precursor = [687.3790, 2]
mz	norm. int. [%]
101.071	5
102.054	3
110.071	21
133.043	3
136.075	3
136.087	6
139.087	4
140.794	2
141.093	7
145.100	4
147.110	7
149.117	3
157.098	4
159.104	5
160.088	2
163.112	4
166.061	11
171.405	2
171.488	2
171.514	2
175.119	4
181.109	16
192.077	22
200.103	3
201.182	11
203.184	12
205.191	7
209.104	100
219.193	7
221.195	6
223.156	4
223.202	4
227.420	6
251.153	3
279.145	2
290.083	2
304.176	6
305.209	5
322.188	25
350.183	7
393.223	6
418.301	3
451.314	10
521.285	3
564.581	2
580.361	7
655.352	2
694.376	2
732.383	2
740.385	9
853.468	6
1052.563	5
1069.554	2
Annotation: [(451.314, "y1"), (580.361, "y2"), (740.385, "y3"), (853.468, "y4"), (1052.563, "y6"), (209.104, "b2"), (322.188, "b3"), (393.223, "b4"), (521.285, "b5"), (304.176, "b3-18"), (181.109, "a2"), (200.103, "internal AQ"), (101.071, "Imm-Q"), (102.054, "Imm-E"), (110.071, "Imm-H"), (133.043, "Imm-C(cam)")]
Proposed sequence: AHIAQLC(cam)EK(itraq8) - 99%
Modifications: carbamidomethylation on C7 and an iTRAQ 8-plex tag on K9
Molecular formula: C52[13C]7H100N17[15N]O17S
Theoretical neutral mass: 1372.7440 Da
Mass error: -0.4 ppm
Bonds covered: 7 of 8
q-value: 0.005
Neutral mass: 1372.743 Da

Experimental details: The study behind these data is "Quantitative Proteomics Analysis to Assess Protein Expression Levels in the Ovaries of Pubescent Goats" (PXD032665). The sample analysed here came from Capra hircus. The sample: strain: Anhui white goat; material: ovary; itraq mix: prepubertal and pubertal ovaries. The proteins underwent trypsin digestion. The measurements were made on Q Exactive HF.